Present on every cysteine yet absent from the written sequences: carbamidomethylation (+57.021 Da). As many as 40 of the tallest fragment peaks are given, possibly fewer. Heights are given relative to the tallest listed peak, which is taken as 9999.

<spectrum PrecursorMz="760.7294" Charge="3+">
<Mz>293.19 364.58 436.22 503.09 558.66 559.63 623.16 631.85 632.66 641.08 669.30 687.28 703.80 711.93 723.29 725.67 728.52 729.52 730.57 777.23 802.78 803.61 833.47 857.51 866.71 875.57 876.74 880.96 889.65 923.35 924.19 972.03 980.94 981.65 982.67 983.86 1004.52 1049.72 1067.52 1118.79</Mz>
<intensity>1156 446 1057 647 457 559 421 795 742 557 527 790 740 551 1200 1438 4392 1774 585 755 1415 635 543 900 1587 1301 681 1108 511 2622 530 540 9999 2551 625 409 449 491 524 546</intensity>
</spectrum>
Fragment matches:
- 728.52: y7
- 875.57: y8
- 1118.79: y10
- 802.78: y14(2+)
- 866.71: y15(2+)
- 923.35: y16(2+)
- 980.94: y17(2+)
- 436.22: b3
- 1049.72: b8
- 777.23: b12(2+)
- 293.19: a2
- 857.51: y8-18 or y15-18(2+)
- 729.52: y7 M+1
- 876.74: y8 M+1
What it could be:
1) (+26.02)-FFDLQMQLLDKFPIEGGQK: moderate, 80%
Precursor neutral mass: 2279.166 Da

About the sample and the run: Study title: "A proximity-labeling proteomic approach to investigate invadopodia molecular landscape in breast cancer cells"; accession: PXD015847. Source species: Homo sapiens. Peptides were produced with trypsin as the protease. The experiment used LTQ Orbitrap Velos as its mass spectrometer. Fragment tolerance: 0.5 m/z.